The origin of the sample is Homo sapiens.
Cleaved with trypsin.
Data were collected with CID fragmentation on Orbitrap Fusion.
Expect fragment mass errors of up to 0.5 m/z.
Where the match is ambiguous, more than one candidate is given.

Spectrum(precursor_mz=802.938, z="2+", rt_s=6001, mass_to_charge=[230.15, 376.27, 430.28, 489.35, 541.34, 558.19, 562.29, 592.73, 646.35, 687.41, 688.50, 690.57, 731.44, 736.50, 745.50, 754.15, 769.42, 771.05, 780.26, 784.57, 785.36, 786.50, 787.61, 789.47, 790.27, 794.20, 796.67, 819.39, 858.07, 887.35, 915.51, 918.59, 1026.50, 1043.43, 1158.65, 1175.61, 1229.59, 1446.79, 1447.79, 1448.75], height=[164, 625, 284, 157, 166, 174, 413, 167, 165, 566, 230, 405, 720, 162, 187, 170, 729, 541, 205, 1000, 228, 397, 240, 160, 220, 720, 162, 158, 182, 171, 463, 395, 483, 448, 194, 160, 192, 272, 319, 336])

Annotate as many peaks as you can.
y1 +K[+229.1629] 376.27 | y2 +W 562.29 | y3 +Q 690.57 | y4 +E 819.39 | y5 +V 918.59 | y7 +QE 1175.61 | b2 +[+229.1629]-AE 430.28 | b3 +Q 558.19 | b4 +E 687.41 | b5 +V 786.50 | b6 +E 915.51 | b7 +Q 1043.43 | b8 +W 1229.59 | y7-NH3 1158.65 | b3-NH3 541.34 | b5-NH3 769.42 | b7-NH3 1026.50 | prec-H2O++ 794.20 | b4 M+1 688.50 | b5 M+1 787.61

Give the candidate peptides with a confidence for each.
[+229.1629]-AEQEVEQWK[+229.1629]
Certainty: 0.99
Also possible: none close